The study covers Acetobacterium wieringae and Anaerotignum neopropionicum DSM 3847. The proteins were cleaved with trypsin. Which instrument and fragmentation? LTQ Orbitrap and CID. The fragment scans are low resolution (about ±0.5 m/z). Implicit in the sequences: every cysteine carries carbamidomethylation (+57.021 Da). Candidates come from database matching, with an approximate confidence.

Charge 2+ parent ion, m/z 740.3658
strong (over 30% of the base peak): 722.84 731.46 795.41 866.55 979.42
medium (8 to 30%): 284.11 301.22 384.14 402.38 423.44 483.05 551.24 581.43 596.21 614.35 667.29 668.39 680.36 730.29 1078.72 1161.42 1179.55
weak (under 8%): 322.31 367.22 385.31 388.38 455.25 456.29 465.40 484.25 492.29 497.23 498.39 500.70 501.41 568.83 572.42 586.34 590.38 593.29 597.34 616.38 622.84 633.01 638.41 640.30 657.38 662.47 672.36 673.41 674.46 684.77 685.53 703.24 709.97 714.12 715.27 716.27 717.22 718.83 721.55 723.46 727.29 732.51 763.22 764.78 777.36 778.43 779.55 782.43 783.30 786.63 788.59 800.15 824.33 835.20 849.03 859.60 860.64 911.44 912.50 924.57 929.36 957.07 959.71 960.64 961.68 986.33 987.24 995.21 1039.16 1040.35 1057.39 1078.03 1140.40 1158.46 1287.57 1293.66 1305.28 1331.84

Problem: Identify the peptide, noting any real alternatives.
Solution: WNTVLADEQTFR
Confidence: very high

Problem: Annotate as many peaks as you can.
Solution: 979.42 y8, 731.46 p-H2O^2+, 866.55 y7, 795.41 y6, 680.36 y5, 1179.55 y10, 1078.72 y9, 483.05 b4-H2O, 581.43 y10-H2O^2+, 551.24 y4, 667.29 b6-H2O, 614.35 b5, 596.21 b5-H2O, 423.44 y3, 384.14 b3-H2O, 284.11 b2-NH3, 301.22 b2, 402.38 b3, 1057.39 b9, 1158.46 b10, 912.50 b8-NH3, 782.43 b7-H2O, 685.53 b6, 501.41 b4, 911.44 b8-H2O, 322.31 y2, 1287.57 b11-H2O, 586.34 a5, 929.36 b8, 777.36 y6-H2O

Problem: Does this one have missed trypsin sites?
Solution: The peptide contains none.

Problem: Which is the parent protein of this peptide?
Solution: FAD-dependent oxidoreductase (LNN31_05855, A0ABY6HHH5, Acetobacterium wieringae), residues 454 to 465 (shared; other genes: 4).

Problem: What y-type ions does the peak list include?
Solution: y2, y3, y4, y5, y6, y7, y8, y9 and y10.